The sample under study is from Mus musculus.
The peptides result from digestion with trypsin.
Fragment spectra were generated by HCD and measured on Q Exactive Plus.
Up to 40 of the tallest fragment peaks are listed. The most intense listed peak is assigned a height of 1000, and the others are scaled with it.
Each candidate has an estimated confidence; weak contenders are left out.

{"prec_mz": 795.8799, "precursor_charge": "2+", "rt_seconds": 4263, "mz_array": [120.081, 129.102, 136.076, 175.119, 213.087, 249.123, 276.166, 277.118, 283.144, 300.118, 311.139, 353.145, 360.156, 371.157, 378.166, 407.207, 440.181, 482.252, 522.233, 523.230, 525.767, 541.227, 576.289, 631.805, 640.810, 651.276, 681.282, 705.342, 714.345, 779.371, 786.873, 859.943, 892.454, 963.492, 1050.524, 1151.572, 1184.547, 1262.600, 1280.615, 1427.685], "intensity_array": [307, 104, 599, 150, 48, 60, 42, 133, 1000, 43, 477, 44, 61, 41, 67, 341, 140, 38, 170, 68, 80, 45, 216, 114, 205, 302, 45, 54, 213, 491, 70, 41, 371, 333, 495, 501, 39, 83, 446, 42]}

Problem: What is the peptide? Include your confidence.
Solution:
* YFETSALKEDMTR	99%

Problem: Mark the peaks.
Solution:
* 283.14 = a2
* 136.08 = immonium Y
* 1151.57 = y10
* 1050.52 = y9
* 779.37 = y6
* 311.14 = b2
* 1280.62 = y11
* 892.45 = y7
* 407.21 = y3
* 963.49 = y8
* 120.08 = immonium F
* 651.28 = y5
* 576.29 = y10++
* 714.35 = y12++
* 640.81 = y11++
* 522.23 = y4
* 175.12 = y1
* 440.18 = b3
* 277.12 = int(FE)
* 631.81 = y11-H2O++
* 1262.60 = y11-H2O
* 525.77 = y9++
* 786.87 = parent-H2O++
* 378.17 = int(FET)
* 360.16 = int(FET-H2O)
* 249.12 = int(FE-CO)
* 705.34 = y12-H2O++
* 541.23 = b4
* 681.28 = b6-H2O
* 1427.69 = y12
* 276.17 = y2
* 1184.55 = b10
* 482.25 = y8++

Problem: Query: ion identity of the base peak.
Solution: The identity of the m/z 283.144 peak is a2: the first 2 residues (YF), charge 1+, minus CO.

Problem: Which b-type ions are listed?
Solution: b2, b3, b4 and b10.